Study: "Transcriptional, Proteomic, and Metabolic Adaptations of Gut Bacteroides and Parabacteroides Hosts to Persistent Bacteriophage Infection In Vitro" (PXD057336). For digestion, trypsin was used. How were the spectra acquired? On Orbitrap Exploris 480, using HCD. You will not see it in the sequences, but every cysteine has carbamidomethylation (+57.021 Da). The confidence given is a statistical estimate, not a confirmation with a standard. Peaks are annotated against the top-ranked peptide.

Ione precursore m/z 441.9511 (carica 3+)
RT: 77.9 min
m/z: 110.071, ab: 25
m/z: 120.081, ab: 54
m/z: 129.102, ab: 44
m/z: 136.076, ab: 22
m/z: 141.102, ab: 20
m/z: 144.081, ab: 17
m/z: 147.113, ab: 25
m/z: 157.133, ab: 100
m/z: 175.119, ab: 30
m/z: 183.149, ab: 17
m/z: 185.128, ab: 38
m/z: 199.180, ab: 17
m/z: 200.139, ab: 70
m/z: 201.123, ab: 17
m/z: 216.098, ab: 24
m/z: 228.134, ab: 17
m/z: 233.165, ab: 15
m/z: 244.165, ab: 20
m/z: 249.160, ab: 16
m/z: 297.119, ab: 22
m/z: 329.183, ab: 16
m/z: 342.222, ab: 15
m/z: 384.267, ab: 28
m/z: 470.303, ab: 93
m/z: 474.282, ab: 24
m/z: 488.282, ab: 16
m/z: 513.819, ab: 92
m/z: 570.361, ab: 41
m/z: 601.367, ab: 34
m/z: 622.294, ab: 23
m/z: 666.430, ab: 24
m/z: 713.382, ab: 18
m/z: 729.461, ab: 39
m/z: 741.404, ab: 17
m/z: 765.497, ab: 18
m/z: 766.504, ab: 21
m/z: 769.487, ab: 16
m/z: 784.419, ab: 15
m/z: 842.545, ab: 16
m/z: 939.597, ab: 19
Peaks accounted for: [(175.119, "y1 +R"), (488.282, "y4 +EAL"), (601.367, "y5 +L"), (729.461, "y6 +K"), (842.545, "y7 +L"), (939.597, "y8 +P"), (470.303, "y8^2"), (513.819, "y9^2 +S"), (570.361, "y10^2 +I"), (185.128, "b2 +AL"), (157.133, "a2"), (201.123, "int. IS")]
Likeliest peptide: ALISPLKLEALR
How sure: secure
Alternatives: -
Modifications: none
Elemental formula: C61H110N16O16
Bonds covered: 8 of 11
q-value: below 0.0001
Protein match: SusC/RagA family TonB-linked outer membrane protein (DWX27_19095, A0AAQ0LKD2)
Precursor neutral mass: 1322.831 Da
Residues whose order the peaks leave open: A1-L2, E9-L11